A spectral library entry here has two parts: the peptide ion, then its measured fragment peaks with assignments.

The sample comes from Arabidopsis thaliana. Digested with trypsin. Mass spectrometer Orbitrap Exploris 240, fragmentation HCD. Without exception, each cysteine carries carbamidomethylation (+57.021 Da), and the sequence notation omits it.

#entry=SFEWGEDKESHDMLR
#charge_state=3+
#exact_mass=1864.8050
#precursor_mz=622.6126
Ion m/z	Abund	assignment
110.071	7	immonium H
115.086	7
120.081	45	immonium F
129.103	32
136.076	80
147.113	6
159.092	16	immonium W
175.119	31	y1
185.092	7
185.166	6
207.113	100	a2
213.088	24
226.118	7
226.595	10
235.108	29	b2
257.641	8
293.115	9
339.173	8
364.151	9	b3
398.132	6
403.693	6
411.231	24
417.249	18
419.251	8	y3
443.198	6
468.747	7
508.258	13	y8^2+
514.273	10
517.269	70
522.281	8
534.270	7	y4
542.268	63
545.345	26
565.771	7	y9^2+
572.783	13
597.262	6
616.966	6
617.305	8
658.799	30	y11^2+
671.326	6	y5
674.385	25
677.339	10
696.330	7
705.333	59
717.287	7
743.329	6	y12-17^2+
751.840	27	y12^2+
758.360	11	y6
806.382	24
807.367	20	y13-18^2+
807.856	8	y13-17^2+
816.362	20	y13^2+
821.455	35
834.377	75
887.415	11	y7
936.482	29
945.539	6
1015.513	9	y8
1016.505	9
1033.533	75
1046.454	25
1130.531	6	y9
1131.533	6	y9 13C
1162.578	5
Confidence: 99%

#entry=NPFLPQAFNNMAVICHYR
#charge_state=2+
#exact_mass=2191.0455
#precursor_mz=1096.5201
Ion m/z	Abund	assignment
115.087	8
120.081	72	immonium F
129.103	12
136.076	12	immonium Y
175.120	27	y1
178.054	8
183.150	8
184.109	9	a2
195.078	8	b2-17
210.026	10
212.104	53	b2
217.135	19	internal PF-28
226.119	11	internal PQ
226.584	27
245.129	20	internal PF
297.159	10	internal PQA
338.184	8	y2
341.164	21	b3-18
342.143	21	b3-17
343.198	13
347.233	8
359.172	100	b3
373.189	15	internal VIC
427.238	8
444.254	8
455.230	16	b4-17
472.261	27	b4
475.240	10	y3
518.306	11
635.275	16	y4
658.378	13
748.356	14	y5
822.441	7
833.395	10
860.908	21	y14^2+
861.410	25	y14^2+ 13C
862.396	8
917.957	7
918.454	14	y7
1002.517	8
1047.545	8
1049.516	8	y8
1064.507	8
1079.556	9
1087.526	13	p-18^2+
1093.551	7
1104.560	9
1142.585	10
1149.596	8
1150.593	8
1163.548	8	y9
1195.605	26
1277.575	7	y10
1278.601	10
1368.685	12
1369.170	8
1369.711	10
1424.668	22	y11
1425.645	12
1495.700	14	y12
1703.811	10	y14-17
1720.824	86	y14
1722.790	35
1834.863	7
Confidence: 90%